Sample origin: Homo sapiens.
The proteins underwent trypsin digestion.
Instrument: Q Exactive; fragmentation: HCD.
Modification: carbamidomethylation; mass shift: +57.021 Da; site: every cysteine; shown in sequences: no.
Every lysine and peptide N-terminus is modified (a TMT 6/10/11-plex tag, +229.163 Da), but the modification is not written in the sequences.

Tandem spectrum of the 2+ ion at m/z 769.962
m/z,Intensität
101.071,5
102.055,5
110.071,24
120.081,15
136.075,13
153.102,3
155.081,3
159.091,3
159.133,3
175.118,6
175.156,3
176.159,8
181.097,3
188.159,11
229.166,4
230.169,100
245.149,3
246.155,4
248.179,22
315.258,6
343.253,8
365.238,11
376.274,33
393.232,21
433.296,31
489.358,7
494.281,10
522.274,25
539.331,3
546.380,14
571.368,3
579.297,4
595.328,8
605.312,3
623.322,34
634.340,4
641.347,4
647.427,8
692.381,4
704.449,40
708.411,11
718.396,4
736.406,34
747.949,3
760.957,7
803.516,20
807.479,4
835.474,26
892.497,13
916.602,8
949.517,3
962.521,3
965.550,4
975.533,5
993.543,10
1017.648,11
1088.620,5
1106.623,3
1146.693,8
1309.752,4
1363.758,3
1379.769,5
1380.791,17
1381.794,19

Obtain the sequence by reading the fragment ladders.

The precursor ion (m/z 769.962, charge 2+) has a neutral mass of 1537.909 Da.

Reading from the C-terminal end, the y series starts at water plus a proton (19.018):
y1 376.274: +357.256 = K(+229.16)
y2 433.296: +57.022 = G
y3 546.380: +113.084 = L/I
y4 647.427: +101.047 = T
y5 704.449: +57.022 = G
y6 803.516: +99.067 = V
y7 916.602: +113.086 = L/I
y8 1017.648: +101.046 = T
y9 1146.693: +129.045 = E
Step from the last y ion to MH+: 392.22 = Y with the terminal +229.16

b-ion series, N-terminus onward, starting at 1.007 (a proton):
b1 393.232: +392.225 = Y with the terminal +229.16
b2 522.274: +129.042 = E
b3 623.322: +101.048 = T
b4 736.406: +113.084 = L/I
b5 835.474: +99.068 = V
b6 892.497: +57.023 = G
b7 993.543: +101.046 = T
b8 1106.623: +113.080 = L/I
Between the last b ion and the whole peptide (MH+ - H2O): 414.28 = a gap that could be G + K(+229.16)

Match = YETLVGTIGK, mass (calc.) = 1537.912 Da. The masses do not tell L from I, so that choice is not read from the ladders.

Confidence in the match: 0.99
Peak labels:
376.274  y(1) +K
433.296  y(2) +G
546.380  y(3) +I
647.427  y(4) +T
704.449  y(5) +G
803.516  y(6) +V
916.602  y(7) +L
1017.648  y(8) +T
1146.693  y(9) +E
393.232  b(1) +Y
522.274  b(2) +E
623.322  b(3) +T
736.406  b(4) +L
835.474  b(5) +V
892.497  b(6) +G
993.543  b(7) +T
1106.623  b(8) +I
605.312  b(3)-H2O
718.396  b(4)-H2O
975.533  b(7)-H2O
1088.620  b(8)-H2O
365.238  a(1)
494.281  a(2)
595.328  a(3)
708.411  a(4)
807.479  a(5)
965.550  a(7)
760.957  parent-H2O²⁺
102.055  Imm-E
136.075  Imm-Y
230.169  cleaved tag